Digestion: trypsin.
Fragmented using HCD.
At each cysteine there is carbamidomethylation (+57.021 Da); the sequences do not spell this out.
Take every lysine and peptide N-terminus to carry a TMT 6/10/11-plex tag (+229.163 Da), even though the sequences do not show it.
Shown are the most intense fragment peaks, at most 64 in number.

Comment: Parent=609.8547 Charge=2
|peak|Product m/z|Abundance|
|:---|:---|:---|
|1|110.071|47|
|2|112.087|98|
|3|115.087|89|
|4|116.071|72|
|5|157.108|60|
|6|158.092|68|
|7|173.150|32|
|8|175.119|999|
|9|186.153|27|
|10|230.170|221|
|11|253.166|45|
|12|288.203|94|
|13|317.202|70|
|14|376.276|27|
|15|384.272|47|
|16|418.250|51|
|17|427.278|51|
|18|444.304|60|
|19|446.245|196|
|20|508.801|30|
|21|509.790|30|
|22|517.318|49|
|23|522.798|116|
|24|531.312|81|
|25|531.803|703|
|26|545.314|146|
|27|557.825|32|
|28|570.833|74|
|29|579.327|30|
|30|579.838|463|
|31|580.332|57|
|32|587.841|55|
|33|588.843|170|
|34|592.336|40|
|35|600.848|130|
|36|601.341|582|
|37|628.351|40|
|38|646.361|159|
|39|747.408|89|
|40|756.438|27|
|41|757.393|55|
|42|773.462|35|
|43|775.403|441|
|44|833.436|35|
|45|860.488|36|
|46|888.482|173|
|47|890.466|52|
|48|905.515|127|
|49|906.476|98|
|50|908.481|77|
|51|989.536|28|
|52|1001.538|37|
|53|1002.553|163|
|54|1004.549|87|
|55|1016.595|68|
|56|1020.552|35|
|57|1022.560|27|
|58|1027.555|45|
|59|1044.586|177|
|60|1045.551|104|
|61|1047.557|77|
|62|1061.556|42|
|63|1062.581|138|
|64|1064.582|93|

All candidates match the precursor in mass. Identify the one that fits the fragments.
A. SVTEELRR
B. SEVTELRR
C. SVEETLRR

SEVTELRR, labeled B. Matched ions (b and y): 9 for A, 11 for B and 8 for C.

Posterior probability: 98%
Peaks accounted for: 175.119 [y1 +R]; 444.304 [y3 +LR]; 773.462 [y6 +VTE]; 317.202 [b1 +S]; 446.245 [b2 +E]; 545.314 [b3 +V]; 646.361 [b4 +T]; 775.403 [b5 +E]; 888.482 [b6 +L]; 1044.586 [b7 +R]; 522.798 [b7^2]; 157.108 [y1-H2O]; 158.092 [y1-NH3]; 427.278 [y3-NH3]; 756.438 [y6-NH3]; 628.351 [b4-H2O]; 757.393 [b5-H2O]; 1027.555 [b7-NH3]; 418.250 [a2]; 517.318 [a3]; 747.408 [a5]; 860.488 [a6]; 1016.595 [a7]; 600.848 [precursor-H2O^2]; 601.341 [precursor-NH3^2]; 112.087 [imm(R-NH3)]; 230.170 [intact tag]